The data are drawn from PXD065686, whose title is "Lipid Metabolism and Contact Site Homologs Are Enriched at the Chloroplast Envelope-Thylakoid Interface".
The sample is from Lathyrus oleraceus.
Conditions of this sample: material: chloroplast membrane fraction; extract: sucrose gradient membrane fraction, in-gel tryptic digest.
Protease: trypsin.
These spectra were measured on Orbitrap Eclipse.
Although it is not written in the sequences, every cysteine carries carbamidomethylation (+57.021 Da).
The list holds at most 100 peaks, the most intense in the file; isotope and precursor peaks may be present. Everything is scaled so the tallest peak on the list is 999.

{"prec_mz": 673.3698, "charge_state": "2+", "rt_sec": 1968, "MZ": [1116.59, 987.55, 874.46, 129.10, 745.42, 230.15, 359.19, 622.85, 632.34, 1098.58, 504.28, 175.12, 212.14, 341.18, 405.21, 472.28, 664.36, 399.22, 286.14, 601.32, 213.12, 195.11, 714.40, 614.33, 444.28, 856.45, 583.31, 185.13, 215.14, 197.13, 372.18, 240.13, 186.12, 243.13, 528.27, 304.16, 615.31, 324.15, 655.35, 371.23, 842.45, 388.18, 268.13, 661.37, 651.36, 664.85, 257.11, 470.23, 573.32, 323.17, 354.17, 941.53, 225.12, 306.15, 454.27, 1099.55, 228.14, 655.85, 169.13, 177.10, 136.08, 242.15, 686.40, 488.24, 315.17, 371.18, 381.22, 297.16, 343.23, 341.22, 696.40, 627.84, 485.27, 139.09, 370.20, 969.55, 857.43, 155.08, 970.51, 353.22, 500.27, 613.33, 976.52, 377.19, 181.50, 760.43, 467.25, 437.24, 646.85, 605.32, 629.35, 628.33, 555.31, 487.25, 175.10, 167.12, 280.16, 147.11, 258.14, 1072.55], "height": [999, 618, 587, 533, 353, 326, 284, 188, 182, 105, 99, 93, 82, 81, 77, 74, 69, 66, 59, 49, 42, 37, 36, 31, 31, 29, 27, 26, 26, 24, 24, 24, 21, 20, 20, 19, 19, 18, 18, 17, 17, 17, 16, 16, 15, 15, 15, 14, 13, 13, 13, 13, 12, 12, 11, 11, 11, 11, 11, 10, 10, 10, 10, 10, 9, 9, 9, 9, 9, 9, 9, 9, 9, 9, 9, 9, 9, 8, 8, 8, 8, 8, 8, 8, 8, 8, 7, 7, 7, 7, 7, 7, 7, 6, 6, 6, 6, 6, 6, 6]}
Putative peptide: TKEIELQVTER
Confidence: 0.99
Theoretical neutral mass: 1344.7249 Da
Error: +0.1 ppm
Explained intensity: 80%
Backbone bonds with an ion: 10 of 10
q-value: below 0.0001
Order not shown by the fragments: none
Fragment matches: 175.12 is y1 +R, 304.16 is y2 +E, 405.21 is y3 +T, 504.28 is y4 +V, 632.34 is y5 +Q, 745.42 is y6 +L, 874.46 is y7 +E, 987.55 is y8 +I, 1116.59 is y9 +E, 622.85 is y10++ +K, 230.15 is b2 +TK, 359.19 is b3 +E, 472.28 is b4 +I, 601.32 is b5 +E, 714.40 is b6 +L, 842.45 is b7 +Q, 941.53 is b8 +V, 388.18 is y3-NH3, 487.25 is y4-NH3, 614.33 is y5-H2O, 615.31 is y5-NH3, 856.45 is y7-H2O, 857.43 is y7-NH3, 970.51 is y8-NH3, 1098.58 is y9-H2O, 212.14 is b2-H2O, 213.12 is b2-NH3, 341.18 is b3-H2O, 454.27 is b4-H2O, 583.31 is b5-H2O, 444.28 is a4, 573.32 is a5, 686.40 is a6, 664.36 is p-H2O++, 664.85 is p-NH3++, 215.14 is internal-EI-CO, 225.12 is internal-EI-H2O, 228.14 is internal-QV, 240.13 is internal-KE-H2O, 242.15 is internal-LQ, 243.13 is internal-EI, 258.14 is internal-KE, 353.22 is internal-KEI-H2O, 354.17 is internal-EIE-H2O, 371.23 is internal-KEI, 372.18 is internal-EIE, 500.27 is internal-KEIE